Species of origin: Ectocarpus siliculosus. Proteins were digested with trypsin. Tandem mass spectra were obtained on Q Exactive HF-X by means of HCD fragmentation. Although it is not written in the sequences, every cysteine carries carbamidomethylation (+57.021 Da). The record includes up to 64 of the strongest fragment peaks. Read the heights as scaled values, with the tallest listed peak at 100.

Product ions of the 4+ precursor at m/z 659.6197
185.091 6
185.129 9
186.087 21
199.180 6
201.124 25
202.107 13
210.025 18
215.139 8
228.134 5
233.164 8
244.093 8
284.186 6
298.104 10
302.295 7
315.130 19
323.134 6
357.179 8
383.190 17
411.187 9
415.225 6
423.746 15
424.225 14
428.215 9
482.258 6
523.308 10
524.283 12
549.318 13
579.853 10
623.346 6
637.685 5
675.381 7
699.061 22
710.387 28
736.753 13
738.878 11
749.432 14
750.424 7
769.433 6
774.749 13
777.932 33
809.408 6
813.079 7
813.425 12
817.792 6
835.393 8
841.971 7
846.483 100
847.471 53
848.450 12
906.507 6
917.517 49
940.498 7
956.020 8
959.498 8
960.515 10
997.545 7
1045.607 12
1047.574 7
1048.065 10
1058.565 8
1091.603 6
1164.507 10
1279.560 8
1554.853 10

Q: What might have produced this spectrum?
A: ANELIAINNKPAALELLHSVFTTR
Conf.: confident, 99%
Alternative assignments: nothing close

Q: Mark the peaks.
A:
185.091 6 none
185.129 9 none
186.087 21 b2
199.180 6 none
201.124 25 none
202.107 13 none
210.025 18 none
215.139 8 none
228.134 5 none
233.164 8 none
244.093 8 none
284.186 6 none
298.104 10 b3-NH3
302.295 7 none
315.130 19 b3
323.134 6 none
357.179 8 int(NEL)
383.190 17 none
411.187 9 b4-NH3
415.225 6 y7-H2O^2
423.746 15 none
424.225 14 y7^2
428.215 9 b4
482.258 6 int(PAALE)
523.308 10 none
524.283 12 y4
549.318 13 none
579.853 10 none
623.346 6 y5
637.685 5 y17^3
675.381 7 y18^3
699.061 22 y19^3
710.387 28 y6
736.753 13 y20^3
738.878 11 none
749.432 14 none
750.424 7 none
769.433 6 y14-NH3^2
774.749 13 none
777.932 33 y14^2
809.408 6 none
813.079 7 none
813.425 12 none
817.792 6 none
835.393 8 none
841.971 7 y15^2
846.483 100 none
847.471 53 none
848.450 12 none
906.507 6 none
917.517 49 none
940.498 7 none
956.020 8 y17^2
959.498 8 none
960.515 10 y8
997.545 7 none
1045.607 12 none
1047.574 7 b20-H2O^2
1048.065 10 b20-NH3^2
1058.565 8 none
1091.603 6 none
1164.507 10 none
1279.560 8 none
1554.853 10 y14
Further peaks fit a co-eluting peptide: TVDPMTLKEWYDIKAPSIFQVR (4+, m/z 660.10): 201.124 = b2, 749.432 = y6, 846.483 = y7, 917.517 = y8, 1045.607 = y9